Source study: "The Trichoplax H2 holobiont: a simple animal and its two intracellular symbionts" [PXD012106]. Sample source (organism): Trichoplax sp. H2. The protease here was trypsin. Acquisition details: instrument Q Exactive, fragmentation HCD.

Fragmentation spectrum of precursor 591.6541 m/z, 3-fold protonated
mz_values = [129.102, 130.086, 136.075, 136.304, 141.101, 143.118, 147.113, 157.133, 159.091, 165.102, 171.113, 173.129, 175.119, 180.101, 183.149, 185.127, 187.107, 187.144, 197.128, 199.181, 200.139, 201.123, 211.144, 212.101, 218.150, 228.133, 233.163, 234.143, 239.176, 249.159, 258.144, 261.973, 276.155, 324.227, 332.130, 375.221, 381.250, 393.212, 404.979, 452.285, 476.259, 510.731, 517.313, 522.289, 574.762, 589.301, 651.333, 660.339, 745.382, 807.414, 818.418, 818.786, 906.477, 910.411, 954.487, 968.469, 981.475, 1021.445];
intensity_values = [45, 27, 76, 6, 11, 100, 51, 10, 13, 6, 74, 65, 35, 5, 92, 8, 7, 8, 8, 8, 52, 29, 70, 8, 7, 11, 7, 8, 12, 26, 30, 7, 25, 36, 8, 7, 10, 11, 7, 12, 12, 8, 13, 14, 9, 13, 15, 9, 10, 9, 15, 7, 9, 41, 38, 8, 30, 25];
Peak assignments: y1-H2O at 129.102, y1-NH3 at 130.086, a2 at 143.118, y1 at 147.113, b2 at 171.113, y2-H2O at 258.144, y2 at 276.155, internal IPI at 324.227, y3 at 375.221, b4 at 381.250, internal PIIQ at 452.285, y9-H2O++ at 510.731, y4 at 522.289, y10-H2O++ at 574.762, y5 at 651.333, y13++ at 745.382, y8 at 910.411, y9-NH3 at 1021.445
Suggested sequence: AVIPIIQQGSDEFVEK [0.99]
Formula: C80H129N19O26 | Precursor error: +2.7 ppm | Backbone bonds with an ion: 9 of 15 | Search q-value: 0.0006 | Residues the ladder does not order: A1-V2, I5-Q8, G9-D11